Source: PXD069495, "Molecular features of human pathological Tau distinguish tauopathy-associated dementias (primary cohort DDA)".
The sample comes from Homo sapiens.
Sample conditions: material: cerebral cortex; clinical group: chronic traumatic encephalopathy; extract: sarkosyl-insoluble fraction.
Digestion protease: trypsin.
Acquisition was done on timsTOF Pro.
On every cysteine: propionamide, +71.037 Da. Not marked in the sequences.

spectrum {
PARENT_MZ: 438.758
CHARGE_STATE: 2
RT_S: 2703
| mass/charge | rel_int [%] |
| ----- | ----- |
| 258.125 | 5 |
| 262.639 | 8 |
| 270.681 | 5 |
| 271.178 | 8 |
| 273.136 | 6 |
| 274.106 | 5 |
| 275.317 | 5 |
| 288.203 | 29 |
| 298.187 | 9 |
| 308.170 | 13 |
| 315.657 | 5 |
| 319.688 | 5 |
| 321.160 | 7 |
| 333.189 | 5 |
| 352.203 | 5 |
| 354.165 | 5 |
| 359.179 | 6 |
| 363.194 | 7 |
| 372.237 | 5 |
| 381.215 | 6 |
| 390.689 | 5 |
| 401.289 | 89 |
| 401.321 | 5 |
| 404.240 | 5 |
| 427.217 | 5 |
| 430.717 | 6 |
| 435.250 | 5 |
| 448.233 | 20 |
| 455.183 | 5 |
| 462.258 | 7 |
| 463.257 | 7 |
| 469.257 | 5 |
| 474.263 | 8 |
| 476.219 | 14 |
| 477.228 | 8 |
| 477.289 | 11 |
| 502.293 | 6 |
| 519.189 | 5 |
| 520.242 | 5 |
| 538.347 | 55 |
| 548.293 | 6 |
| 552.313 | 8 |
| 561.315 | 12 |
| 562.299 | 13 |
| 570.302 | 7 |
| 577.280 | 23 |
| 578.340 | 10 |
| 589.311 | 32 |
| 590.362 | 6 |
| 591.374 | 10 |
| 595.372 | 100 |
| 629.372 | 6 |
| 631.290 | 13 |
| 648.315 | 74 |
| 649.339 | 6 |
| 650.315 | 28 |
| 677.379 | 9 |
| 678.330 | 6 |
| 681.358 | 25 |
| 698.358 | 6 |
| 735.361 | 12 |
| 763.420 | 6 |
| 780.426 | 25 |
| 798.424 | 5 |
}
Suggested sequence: QM[+15.9949]SLLLR
Estimated confidence: 50%
Alternatives: IHGAD[-18.0106]IIR (5%); another sequence or form (45%)
The fragments do not clearly separate these candidates.
Neutral mass: 875.501 Da
Fragment ions (top candidate): y2-NH3 271.178, y2 288.203, y3 401.289, b4 476.219, b5 589.311